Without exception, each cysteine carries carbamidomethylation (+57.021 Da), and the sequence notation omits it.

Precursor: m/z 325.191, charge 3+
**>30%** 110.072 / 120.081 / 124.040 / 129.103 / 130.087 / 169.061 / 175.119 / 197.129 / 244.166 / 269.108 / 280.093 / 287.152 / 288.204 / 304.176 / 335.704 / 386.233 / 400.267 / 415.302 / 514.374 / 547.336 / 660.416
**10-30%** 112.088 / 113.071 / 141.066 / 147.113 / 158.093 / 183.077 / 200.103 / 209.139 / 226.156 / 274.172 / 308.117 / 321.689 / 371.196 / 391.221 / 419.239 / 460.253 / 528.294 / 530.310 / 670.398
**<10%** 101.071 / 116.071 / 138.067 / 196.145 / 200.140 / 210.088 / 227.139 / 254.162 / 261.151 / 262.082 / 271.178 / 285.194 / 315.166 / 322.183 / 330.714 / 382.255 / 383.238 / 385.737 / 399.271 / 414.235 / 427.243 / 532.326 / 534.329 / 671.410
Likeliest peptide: NAQLFRPK
Confidence: secure, 99%
Modifications: none | Monoisotopic mass: 972.5505 Da | Intensity explained: 41% | Bonds covered: 5 of 7 | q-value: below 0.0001 | Species: Neurospora crassa | Measured neutral mass: 972.551 Da
Assignments: y1 (147.113), y2 (244.166), y3 (400.267), y4 (547.336), y4(2+) (274.172), y5 (660.416), y5(2+) (330.714), b7(2+) (414.235), y1-H2O (129.103), y1-NH3 (130.087), y2-H2O (226.156), y2-NH3 (227.139), y3-H2O (382.255), y3-NH3 (383.238), y4-NH3 (530.310), y6-NH3(2+) (386.233), b2-NH3 (169.061), a2 (158.093), AQLF internal (460.253), imm Q (101.071), imm R-NH3 (112.088), imm F (120.081)

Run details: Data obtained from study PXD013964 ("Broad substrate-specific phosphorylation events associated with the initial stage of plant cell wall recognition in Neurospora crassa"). Sample organism: Neurospora crassa. The proteins had been digested by trypsin. Recorded on Q Exactive.